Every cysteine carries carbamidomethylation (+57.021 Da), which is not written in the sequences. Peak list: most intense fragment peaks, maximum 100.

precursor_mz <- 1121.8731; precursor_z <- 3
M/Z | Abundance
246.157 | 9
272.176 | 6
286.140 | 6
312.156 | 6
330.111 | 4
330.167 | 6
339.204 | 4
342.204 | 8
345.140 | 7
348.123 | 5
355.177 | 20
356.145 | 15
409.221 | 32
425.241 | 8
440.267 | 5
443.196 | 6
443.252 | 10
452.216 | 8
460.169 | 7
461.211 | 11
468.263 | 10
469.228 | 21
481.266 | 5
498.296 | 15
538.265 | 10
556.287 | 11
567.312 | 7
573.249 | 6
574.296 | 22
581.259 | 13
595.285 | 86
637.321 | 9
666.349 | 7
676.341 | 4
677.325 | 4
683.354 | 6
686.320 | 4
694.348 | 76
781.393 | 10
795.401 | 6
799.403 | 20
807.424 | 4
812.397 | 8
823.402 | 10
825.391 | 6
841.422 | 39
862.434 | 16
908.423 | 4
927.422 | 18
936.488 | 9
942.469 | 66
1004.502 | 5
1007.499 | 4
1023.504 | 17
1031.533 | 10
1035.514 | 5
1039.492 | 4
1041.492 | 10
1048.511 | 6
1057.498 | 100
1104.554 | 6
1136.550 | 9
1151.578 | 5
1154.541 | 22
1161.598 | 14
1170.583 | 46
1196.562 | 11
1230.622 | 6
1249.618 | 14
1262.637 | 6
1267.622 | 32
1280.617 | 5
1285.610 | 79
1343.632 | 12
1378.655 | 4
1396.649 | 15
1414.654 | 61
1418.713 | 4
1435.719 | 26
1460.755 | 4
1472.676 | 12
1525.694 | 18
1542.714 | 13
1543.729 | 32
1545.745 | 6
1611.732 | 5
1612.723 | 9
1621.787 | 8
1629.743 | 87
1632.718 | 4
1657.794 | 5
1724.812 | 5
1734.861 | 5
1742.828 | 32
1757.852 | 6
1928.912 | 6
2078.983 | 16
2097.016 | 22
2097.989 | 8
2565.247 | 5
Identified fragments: 246.16 (y2 +AR), 409.22 (y3 +Y), 538.27 (y4 +E), 595.29 (y5 +G), 694.35 (y6 +V), 841.42 (y7 +F), 942.47 (y8 +T), 1057.50 (y9 +D), 1170.58 (y10 +I), 1285.61 (y11 +D), 1414.65 (y12 +E), 1542.71 (y13 +Q), 1629.74 (y14 +S), 1742.83 (y15 +L), 1928.91 (y16 +W), 2097.02 (y18 +PA), 2565.25 (y22), 342.20 (b3 +LLD), 443.25 (b4 +T), 574.30 (b5 +M), 799.40 (b7 +PQ), 1154.54 (b10 +PEE), 1267.62 (b11 +L), 1435.72 (b13 +PA), 1621.79 (b14 +W), 676.34 (y6-H2O), 677.33 (y6-NH3), 1039.49 (y9-H2O), 1396.65 (y12-H2O), 1525.69 (y13-NH3), 1611.73 (y14-H2O), 1612.72 (y14-NH3), 1724.81 (y15-H2O), 425.24 (b4-H2O), 556.29 (b5-H2O), 781.39 (b7-H2O), 1007.50 (b9-H2O), 1249.62 (b11-H2O), 286.14 (internal VGE), 312.16 (internal LDT-H2O), 330.11 (internal DTM-H2O), 330.17 (internal LDT), 345.14 (internal SQE), 348.12 (internal DTM), 355.18 (internal PAW), 356.15 (internal PEE), 452.22 (internal PQPE), 460.17 (internal SQED), 461.21 (internal LDTM), 468.26 (internal LPAW), 469.23 (internal PEEL), 581.26 (internal PQPEE), 637.32 (internal PEELPA), 683.35 (internal PAWLSQ)
Peptide: LLDTMPQPEELPAWLSQEDIDTFVGEYAR (0.99)
Modified residues: none | Chemical formula: C151H227N35O50S | Theoretical neutral mass: 3362.6017 Da | Organism: Streptomyces rimosus | Observed mass: 3362.597 Da

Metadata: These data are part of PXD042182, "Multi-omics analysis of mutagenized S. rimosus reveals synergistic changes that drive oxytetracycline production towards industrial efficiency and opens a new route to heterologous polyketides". Sample origin: Streptomyces rimosus subsp. rimosus. The peptides result from digestion with trypsin. The mass spectrometer used for acquisition was Q Exactive HF. Peaks come from MaxQuant's processed lists, in which most multiply charged fragments are given as 1+.